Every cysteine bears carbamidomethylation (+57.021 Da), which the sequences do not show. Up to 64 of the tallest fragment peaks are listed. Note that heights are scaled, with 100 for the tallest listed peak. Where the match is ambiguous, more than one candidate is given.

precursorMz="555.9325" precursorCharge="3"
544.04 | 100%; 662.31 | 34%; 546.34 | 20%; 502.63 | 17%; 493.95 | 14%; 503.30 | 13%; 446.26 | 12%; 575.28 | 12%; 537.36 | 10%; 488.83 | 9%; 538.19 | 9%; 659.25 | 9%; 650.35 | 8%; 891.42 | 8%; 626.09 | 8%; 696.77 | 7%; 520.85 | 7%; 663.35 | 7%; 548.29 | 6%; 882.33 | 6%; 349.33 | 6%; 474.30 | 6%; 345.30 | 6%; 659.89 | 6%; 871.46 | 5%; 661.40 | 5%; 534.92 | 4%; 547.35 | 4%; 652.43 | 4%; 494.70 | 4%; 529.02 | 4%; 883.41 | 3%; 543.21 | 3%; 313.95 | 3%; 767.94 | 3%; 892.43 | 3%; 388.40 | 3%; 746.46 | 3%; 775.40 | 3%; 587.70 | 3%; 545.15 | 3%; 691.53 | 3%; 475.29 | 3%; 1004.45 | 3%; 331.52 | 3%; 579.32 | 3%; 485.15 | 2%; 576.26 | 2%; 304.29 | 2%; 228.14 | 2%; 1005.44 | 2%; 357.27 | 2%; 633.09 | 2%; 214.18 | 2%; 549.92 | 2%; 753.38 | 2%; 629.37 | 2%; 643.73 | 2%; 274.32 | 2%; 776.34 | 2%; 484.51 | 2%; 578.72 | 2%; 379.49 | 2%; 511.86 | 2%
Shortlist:
1) NETETSLSSNSELVR (prob. 0.75)
2) other (prob. 0.25)
Observed mass: 1664.776 Da
Fragment matches:
  274.32 y2
  345.30 b3
  446.26 y8(2+) or a4
  474.30 b4
  493.95 y9-18(2+)
  502.63 y9(2+)
  537.36 y10-18(2+)
  546.34 y10(2+)
  575.28 b5
  576.26 b5 13C
  661.40 y12(2+)
  662.31 b6
  663.35 b6 13C
  775.40 b7
  891.42 y8
  892.43 y8 13C
  1004.45 y9

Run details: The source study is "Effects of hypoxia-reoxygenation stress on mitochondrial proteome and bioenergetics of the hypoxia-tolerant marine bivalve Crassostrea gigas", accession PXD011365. Sample species: Magallana gigas. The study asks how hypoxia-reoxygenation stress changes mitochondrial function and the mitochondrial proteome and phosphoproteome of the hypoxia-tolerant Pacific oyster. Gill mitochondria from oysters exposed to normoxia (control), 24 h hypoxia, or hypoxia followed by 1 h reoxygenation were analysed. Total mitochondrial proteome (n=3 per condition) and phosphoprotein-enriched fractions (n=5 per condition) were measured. Sample conditions: material: gill mitochondria; extract: phosphoprotein-enriched mitochondrial proteins. Peptides were generated by digestion with trypsin. Frag. method: CID. Fragment masses are of low resolution, good to about 0.5 m/z.